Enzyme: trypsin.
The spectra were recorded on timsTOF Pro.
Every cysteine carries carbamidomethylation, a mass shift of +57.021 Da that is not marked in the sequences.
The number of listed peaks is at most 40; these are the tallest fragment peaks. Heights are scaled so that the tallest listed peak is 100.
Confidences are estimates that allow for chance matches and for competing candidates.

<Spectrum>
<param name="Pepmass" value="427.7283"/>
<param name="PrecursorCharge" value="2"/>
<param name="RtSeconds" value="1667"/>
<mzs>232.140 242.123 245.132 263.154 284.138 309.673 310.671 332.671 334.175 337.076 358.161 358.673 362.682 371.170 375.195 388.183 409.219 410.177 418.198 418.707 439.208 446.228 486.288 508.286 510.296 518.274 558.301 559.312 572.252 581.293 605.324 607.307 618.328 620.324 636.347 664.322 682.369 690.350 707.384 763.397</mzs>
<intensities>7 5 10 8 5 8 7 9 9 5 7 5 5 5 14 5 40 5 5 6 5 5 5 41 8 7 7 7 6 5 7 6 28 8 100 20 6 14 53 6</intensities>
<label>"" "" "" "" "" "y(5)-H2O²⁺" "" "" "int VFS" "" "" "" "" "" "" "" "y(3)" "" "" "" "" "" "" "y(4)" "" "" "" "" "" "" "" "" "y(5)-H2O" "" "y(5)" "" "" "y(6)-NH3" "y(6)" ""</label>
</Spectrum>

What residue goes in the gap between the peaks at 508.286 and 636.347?
With a residue mass of 128.059, glutamine (Q) matches the gap of 128.061.

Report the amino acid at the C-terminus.
R, arginine.

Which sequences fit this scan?
- FAQVFSR: 0.98

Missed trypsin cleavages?
It has none.